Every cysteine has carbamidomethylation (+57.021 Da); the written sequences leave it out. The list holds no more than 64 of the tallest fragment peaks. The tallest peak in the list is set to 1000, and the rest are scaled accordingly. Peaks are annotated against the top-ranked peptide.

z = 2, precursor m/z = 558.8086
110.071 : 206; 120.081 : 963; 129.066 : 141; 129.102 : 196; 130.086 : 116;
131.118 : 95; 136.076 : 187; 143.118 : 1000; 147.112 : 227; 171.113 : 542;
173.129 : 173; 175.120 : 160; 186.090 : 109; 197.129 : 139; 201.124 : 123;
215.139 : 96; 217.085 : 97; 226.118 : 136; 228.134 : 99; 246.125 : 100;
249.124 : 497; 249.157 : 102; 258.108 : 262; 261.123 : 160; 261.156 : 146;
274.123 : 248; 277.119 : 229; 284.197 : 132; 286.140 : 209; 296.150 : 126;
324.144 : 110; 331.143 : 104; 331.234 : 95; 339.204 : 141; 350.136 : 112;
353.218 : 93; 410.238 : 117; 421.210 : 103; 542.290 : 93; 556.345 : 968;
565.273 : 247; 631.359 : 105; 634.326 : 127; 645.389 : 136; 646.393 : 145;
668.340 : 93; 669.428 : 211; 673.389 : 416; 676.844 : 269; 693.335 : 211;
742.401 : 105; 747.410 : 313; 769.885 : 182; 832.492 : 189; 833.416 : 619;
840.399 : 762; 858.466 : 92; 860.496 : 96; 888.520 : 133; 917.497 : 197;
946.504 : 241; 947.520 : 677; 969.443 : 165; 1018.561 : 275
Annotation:
- 147.112: y1 +K
- 673.389: y6
- 833.416: y7 +C
- 946.504: y8 +L
- 171.113: b2 +GL
- 284.197: b3 +L
- 129.102: y1-H2O
- 130.086: y1-NH3
- 542.290: y5-H2O
- 143.118: a2
Match: GLLCLPSTQK (90%)
Modified residues: only the fixed ones
Formula: C48H85N13O15S
Precursor error: +1.6 ppm
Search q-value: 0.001
Observed mass: 1115.603 Da
Order taken from the database: G1-L2, L5-Q9
Apparently also in the isolation window: VADYIPQLAK, 2+, precursor 559.32. Ions: b3 286.140, y3 331.234, y5 556.345, y6 669.428, y7 832.492, y8 947.520, y9 1018.561

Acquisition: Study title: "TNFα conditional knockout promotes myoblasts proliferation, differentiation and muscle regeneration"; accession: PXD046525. The specimen is from Mus musculus. Experimental condition: material: primary myoblasts; genotype: floxed control (Tnf flox); time: 2 days differentiation; extract: cytoplasmic protein fraction. Proteins were digested with trypsin. The instrument was Orbitrap Exploris 480, and the fragmentation method was HCD.